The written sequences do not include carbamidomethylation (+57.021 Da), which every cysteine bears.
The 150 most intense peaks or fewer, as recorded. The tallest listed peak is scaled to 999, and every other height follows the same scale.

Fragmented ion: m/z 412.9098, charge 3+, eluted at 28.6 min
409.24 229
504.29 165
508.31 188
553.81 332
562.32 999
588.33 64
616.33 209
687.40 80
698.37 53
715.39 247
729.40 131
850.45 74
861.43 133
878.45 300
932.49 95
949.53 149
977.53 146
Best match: LSRFPQVYVK (fairly confident)
Mods: none; Intensity explained: 57%; Cleavages seen: 4 of 9; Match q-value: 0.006; Order not fixed by the main ion series: S2-F4, P5-Q6, Y8-K10
Ion assignments:
409.24,y3
508.31,y4
562.32,y9(2+)
504.29,b4
729.40,b6
553.81,y9-NH3(2+)

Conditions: Source organism: Arabidopsis thaliana. Recorded for this sample: strain: Col-0; time: 2.5 weeks growth; medium: soil, 16 hour photoperiod. The proteins were cleaved with trypsin. Tandem mass spectra were obtained on Q Exactive.